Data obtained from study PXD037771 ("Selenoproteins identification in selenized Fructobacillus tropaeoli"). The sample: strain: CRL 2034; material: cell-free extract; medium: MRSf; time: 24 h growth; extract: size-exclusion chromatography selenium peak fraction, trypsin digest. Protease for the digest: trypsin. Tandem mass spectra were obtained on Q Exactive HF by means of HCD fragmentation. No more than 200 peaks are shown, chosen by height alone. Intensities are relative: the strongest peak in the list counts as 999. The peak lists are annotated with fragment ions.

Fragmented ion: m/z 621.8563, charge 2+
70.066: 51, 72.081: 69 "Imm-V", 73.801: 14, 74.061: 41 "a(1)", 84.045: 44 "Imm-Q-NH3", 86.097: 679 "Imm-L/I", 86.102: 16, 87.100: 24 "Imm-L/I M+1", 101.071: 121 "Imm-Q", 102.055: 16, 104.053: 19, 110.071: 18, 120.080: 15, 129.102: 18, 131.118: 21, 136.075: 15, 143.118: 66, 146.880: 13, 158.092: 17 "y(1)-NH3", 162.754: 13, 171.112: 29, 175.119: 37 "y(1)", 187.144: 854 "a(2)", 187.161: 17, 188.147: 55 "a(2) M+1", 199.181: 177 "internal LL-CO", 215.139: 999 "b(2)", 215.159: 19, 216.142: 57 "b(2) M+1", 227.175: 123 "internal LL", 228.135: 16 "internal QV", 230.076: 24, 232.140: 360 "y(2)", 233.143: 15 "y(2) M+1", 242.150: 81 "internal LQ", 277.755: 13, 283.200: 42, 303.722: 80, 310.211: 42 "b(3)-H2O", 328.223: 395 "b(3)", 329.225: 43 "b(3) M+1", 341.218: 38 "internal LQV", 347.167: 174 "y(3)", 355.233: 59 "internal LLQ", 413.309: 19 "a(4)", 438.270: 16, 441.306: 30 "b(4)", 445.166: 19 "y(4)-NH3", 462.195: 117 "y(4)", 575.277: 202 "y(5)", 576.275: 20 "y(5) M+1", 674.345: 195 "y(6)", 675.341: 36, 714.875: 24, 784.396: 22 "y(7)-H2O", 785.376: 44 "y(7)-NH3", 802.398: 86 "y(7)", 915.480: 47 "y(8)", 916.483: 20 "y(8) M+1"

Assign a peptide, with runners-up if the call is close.
TLLLQVLDDGR
Confidence in the match: 99%
Not ruled out: n/a

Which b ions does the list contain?
b2, b3 and b4.